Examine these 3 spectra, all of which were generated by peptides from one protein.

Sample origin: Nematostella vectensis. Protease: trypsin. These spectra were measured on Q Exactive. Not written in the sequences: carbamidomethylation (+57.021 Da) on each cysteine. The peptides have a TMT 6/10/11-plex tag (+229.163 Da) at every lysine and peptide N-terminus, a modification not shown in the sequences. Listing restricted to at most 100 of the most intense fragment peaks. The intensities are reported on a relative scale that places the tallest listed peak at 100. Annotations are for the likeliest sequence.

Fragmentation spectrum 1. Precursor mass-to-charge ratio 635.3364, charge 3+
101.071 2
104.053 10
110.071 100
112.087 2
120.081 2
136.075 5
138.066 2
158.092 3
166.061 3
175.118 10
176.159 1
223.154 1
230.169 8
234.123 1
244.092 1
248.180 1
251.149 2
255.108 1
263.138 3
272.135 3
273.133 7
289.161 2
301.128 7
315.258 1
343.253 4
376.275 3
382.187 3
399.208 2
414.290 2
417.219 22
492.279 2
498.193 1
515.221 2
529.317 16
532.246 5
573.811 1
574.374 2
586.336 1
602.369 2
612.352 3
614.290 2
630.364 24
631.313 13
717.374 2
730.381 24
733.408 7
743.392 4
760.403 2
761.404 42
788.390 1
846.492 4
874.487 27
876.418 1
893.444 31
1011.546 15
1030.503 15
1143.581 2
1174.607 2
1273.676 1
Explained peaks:
  175.118 y1+ +R
  289.161 y2+ +N
  417.219 y3+ +Q
  532.246 y4+ +D
  631.313 y5+ +V
  730.381 y6+ +V
  893.444 y7+ +Y
  1030.503 y8+ +H
  1143.581 y9+ +I
  343.253 b1+ +L
  414.290 b2+ +A
  529.317 b3+ +D
  630.364 b4+ +T
  761.404 b5+ +M
  874.487 b6+ +I
  1011.546 b7+ +H
  1174.607 b8+ +Y
  1273.676 b9+ +V
  158.092 y1-NH3+
  272.135 y2-NH3+
  399.208 y3-H2O+
  515.221 y4-NH3+
  614.290 y5-NH3+
  876.418 y7-NH3+
  612.352 b4-H2O+
  743.392 b5-H2O+
  315.258 a1+
  602.369 a4+
  733.408 a5+
  846.492 a6+
  223.154 internal IH-CO
  244.092 internal DQ
  251.149 internal IH
  263.138 internal YV
  273.133 internal HY-CO
  301.128 internal HY
  382.187 internal MIH
  101.071 imm Q
  104.053 imm M
  110.071 imm H
  112.087 imm R-NH3
  136.075 imm Y
  230.169 intact tag
Proposed peptides:
  LADTMIHYVVDQNR (confident, 99%)

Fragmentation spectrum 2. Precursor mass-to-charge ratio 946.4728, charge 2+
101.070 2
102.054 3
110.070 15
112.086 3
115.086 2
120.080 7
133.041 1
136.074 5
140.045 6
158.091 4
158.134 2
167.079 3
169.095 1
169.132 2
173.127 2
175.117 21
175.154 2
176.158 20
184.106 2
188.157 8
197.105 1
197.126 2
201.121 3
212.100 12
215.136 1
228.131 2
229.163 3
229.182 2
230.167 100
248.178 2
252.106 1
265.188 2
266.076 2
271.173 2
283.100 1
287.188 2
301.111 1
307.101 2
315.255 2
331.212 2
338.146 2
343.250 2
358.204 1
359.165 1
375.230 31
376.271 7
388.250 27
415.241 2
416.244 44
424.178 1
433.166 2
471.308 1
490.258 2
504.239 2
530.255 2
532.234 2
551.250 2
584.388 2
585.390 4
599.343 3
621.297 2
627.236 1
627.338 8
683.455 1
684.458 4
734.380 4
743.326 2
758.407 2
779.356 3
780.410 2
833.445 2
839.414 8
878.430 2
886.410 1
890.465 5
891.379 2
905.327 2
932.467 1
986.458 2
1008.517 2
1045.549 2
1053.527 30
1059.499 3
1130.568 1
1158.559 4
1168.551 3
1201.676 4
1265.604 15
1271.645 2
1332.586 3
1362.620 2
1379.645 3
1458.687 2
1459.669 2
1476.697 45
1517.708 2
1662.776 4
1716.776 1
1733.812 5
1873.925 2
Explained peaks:
  175.117 y1+ +R
  375.230 y3+ +SL
  490.258 y4+ +D
  621.297 y5+ +M
  734.380 y6+ +L
  833.445 y7+ +V
  890.465 y8+ +G
  1053.527 y9+ +Y
  1168.551 y10+ +D
  1265.604 y11+ +P
  1379.645 y12+ +N
  1476.697 y13+ +P
  416.244 b1+ +W
  627.338 b3+ +PN
  839.414 b5+ +PD
  1059.499 b7+ +YG
  1158.559 b8+ +V
  1271.645 b9+ +L
  1517.708 b11+ +MD
  158.091 y1-NH3+
  271.173 y2-NH3+
  358.204 y3-NH3+
  1362.620 y12-NH3+
  1458.687 y13-H2O+
  1459.669 y13-NH3+
  388.250 a1+
  599.343 a3+
  1130.568 a8+
  173.127 internal SL-CO
  184.106 internal PN-CO
  201.121 internal SL
  212.100 internal PN
  424.178 internal PNPD
  433.166 internal PDYG
  532.234 internal PDYGV
  112.086 imm R-NH3
  136.074 imm Y
  230.167 intact tag
Proposed peptides:
  WPNPDYGVLMDSLR (confident, 99%)

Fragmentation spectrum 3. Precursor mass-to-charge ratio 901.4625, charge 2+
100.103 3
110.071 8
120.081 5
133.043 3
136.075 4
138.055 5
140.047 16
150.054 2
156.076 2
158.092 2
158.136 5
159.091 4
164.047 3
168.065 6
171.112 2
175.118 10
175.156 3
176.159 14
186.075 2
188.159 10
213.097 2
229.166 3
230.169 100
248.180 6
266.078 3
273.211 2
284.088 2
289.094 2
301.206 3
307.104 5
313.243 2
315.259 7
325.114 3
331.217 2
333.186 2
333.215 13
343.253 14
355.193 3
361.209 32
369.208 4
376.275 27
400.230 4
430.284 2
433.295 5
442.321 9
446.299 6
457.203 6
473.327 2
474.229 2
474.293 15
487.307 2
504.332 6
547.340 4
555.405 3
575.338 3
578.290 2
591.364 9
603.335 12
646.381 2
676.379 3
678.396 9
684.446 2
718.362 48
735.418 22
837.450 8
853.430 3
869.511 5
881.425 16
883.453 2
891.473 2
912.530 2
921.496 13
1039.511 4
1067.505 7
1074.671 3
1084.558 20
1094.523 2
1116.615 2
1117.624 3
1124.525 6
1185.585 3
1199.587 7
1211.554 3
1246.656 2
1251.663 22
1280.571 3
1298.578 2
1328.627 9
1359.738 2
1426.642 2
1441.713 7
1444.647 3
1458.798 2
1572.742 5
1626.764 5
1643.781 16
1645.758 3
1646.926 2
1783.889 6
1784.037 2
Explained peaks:
  376.275 y1+ +K
  504.332 y2+ +Q
  591.364 y3+ +S
  678.396 y4+ +S
  735.418 y5+ +G
  921.496 y6+ +W
  1084.558 y7+ +Y
  1199.587 y8+ +D
  1328.627 y9+ +E
  1441.713 y10+ +I
  361.209 b1+ +M
  474.293 b2+ +I
  603.335 b3+ +E
  718.362 b4+ +D
  881.425 b5+ +Y
  1067.505 b6+ +W
  1124.525 b7+ +G
  1211.554 b8+ +S
  1298.578 b9+ +S
  1426.642 b10+ +Q
  487.307 y2-NH3+
  1280.571 b9-H2O+
  333.215 a1+
  446.299 a2+
  575.338 a3+
  853.430 a5+
  1039.511 a6+
  136.075 imm Y
  159.091 imm W
  230.169 intact tag
Proposed peptides:
  MIEDYWGSSQK (confident, 99%)

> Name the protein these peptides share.
Dynein axonemal heavy chain 7 (NEMVEDRAFT_v1g246369, A7SNG1).